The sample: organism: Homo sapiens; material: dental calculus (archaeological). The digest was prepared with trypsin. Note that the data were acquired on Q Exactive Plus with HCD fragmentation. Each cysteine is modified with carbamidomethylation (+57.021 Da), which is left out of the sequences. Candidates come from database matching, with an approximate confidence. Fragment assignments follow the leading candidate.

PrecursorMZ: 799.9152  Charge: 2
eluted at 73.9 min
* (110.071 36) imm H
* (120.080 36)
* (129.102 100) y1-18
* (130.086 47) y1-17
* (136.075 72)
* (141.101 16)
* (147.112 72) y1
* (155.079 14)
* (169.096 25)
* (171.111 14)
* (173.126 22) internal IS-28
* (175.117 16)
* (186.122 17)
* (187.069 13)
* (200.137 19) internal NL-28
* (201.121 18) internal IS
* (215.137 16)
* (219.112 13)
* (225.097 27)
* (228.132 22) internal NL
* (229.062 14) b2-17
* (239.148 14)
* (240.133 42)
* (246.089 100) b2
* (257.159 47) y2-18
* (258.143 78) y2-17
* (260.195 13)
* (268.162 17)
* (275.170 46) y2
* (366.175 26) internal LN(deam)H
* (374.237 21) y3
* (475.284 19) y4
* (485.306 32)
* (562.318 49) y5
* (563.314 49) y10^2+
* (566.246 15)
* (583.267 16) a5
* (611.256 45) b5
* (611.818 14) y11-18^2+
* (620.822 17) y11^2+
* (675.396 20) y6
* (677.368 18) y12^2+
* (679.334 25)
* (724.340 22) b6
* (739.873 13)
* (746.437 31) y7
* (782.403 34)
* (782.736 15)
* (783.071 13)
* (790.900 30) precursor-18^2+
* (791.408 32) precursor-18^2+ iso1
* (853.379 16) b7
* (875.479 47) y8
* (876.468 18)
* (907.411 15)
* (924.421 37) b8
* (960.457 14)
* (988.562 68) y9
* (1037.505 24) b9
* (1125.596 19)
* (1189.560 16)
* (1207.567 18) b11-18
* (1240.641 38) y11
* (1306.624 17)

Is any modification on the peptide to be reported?
Yes (deamidation on N4).

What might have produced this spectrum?
MNLN(deam)HLEAISTVQK
Posterior probability: 0.99

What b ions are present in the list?
b2, b5, b6, b7, b8 and b9.